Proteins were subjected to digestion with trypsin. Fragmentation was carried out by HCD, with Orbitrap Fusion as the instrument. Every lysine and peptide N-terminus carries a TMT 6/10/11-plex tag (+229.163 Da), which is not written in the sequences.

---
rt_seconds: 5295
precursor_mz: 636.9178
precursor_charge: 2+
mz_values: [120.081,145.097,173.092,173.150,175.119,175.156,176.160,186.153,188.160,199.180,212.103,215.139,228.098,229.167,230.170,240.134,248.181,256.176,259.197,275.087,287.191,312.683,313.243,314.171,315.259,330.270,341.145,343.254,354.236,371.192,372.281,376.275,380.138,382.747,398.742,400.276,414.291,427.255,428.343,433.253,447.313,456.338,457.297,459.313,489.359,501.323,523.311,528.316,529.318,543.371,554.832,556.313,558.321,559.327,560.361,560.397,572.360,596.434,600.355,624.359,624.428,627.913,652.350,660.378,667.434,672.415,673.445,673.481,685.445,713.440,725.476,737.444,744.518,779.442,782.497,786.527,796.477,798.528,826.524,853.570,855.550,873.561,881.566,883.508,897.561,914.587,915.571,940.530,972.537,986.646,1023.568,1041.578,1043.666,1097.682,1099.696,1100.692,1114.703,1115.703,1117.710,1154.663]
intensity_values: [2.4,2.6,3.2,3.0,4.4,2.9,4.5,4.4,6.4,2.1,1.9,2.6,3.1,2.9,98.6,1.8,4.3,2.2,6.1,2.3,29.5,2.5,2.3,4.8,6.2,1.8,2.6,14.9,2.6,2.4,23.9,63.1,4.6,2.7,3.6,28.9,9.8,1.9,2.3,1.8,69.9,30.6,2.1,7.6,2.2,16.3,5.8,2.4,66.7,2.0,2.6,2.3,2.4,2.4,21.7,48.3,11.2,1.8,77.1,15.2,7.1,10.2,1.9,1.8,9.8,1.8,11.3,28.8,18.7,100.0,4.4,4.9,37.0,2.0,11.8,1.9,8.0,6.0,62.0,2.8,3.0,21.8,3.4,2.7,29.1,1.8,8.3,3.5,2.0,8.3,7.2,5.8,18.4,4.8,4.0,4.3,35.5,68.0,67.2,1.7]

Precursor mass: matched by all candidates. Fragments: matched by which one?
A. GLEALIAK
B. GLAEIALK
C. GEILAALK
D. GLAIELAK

The answer is A, GLEALIAK. Matched b and y ions stand at 14 for A, 11 for B, 9 for C and 10 for D.

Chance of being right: 99%
Annotation: b5 (713.440) | intact tag (230.170) | b4 (600.355) | y2 (447.313) | b3 (529.318) | y1 (376.275) | b6 (826.524) | y3 (560.397) | y5 (744.518) | b1 (287.191) | b7 (897.561) | b2 (400.276) | y4 (673.481) | a2 (372.281) | y6 (873.561) | a5 (685.445) | a3 (501.323) | a4 (572.360) | precursor-H2O++ (627.913) | y7 (986.646) | a1 (259.197) | a6 (798.528) | int(LEA) (314.171) | y6-H2O (855.550) | y3-NH3 (543.371) | int(LEAL) (427.255)